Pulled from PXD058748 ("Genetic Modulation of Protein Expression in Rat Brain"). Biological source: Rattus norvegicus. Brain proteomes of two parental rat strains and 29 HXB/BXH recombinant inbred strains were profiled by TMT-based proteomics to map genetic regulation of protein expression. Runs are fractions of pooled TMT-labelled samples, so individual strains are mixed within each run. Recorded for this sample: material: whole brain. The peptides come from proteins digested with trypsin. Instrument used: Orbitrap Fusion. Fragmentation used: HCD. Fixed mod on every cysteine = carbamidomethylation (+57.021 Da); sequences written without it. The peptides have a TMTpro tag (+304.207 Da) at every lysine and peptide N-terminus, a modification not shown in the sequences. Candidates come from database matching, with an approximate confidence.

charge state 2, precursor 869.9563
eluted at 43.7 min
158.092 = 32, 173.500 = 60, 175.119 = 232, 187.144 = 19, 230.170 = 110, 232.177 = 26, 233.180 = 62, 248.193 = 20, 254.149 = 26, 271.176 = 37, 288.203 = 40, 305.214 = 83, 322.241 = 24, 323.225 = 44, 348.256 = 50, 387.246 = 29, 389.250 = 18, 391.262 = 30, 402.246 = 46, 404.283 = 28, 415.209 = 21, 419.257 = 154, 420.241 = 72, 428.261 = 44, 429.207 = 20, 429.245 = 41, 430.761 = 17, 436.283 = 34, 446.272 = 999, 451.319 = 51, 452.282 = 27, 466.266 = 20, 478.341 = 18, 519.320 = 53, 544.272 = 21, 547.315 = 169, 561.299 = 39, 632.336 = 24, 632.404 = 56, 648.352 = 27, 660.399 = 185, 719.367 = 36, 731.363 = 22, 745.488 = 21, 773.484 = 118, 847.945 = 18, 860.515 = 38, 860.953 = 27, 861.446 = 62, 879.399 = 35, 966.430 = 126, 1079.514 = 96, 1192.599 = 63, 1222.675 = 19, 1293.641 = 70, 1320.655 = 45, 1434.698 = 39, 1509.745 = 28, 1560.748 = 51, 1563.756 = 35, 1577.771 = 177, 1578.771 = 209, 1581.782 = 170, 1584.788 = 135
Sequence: NQLLSCSADGTIR
P(correct): 0.99
Bonds covered: 12 of 12
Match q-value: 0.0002
Protein: Striatin-3 (Strn3, P58405)
Protein positions: 596-608
Fragment ions: 446.272: y(4); 175.119: y(1); 660.399: b(3); 547.315: b(2); 419.257: b(1); 966.430: y(9); 773.484: b(4); 1079.514: y(10); 305.214: whole tag; 1293.641: b(9); 1192.599: y(11); 861.446: prec-NH3(2+); 632.404: a(3); 519.320: a(2); 1320.655: y(12); 428.261: y(4)-H2O; 429.245: y(4)-NH3; 288.203: y(2); 561.299: y(5); 860.515: b(5); 271.176: y(2)-NH3; 719.367: y(7); 879.399: y(8); 158.092: y(1)-NH3; 391.262: a(1); 860.953: prec-H2O(2+); 632.336: y(6); 544.272: y(5)-NH3; 745.488: a(4); 389.250: y(3)